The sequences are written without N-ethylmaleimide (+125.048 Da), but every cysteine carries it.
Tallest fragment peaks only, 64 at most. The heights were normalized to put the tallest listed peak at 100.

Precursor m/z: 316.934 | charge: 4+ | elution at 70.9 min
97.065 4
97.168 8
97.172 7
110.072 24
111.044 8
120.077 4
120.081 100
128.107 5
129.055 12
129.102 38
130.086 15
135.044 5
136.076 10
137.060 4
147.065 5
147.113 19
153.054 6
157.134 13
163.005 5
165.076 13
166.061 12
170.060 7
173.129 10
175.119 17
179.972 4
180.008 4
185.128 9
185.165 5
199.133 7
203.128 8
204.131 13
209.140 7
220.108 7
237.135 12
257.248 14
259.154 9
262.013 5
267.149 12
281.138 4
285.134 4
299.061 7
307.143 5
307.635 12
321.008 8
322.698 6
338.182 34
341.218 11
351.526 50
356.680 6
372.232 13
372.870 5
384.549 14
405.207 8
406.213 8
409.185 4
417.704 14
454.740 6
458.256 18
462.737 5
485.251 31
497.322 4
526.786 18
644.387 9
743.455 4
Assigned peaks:
147.113 → y1
341.218 → y3
497.322 → y4
644.387 → y5
322.698 → y5++
743.455 → y6
372.232 → y6++
458.256 → y8++
526.786 → y9++
351.526 → y9+++
384.549 → y10+++
129.102 → y1-H2O
130.086 → y1-NH3
185.165 → a2
409.185 → internal-VHGD
110.072 → imm(H)
120.081 → imm(F)
Best match: LVHGDVFRPPK
Est. probability: 0.99
Other possibilities: none
Share of listed intensity explained: 45% | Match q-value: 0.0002 | Source protein: Transmembrane 9 superfamily member (TM9SF4, Q9V3N6) | Protein positions: 317-327 | Measured neutral mass: 1263.707 Da

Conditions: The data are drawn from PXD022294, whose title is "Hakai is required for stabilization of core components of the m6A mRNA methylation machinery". Derived from Drosophila melanogaster. The sample: strain: S2R+; material: cells; genotype: control knockdown (lacZ dsRNA). Proteins were digested with trypsin. MS instrument: Q Exactive Plus | fragmentation: HCD.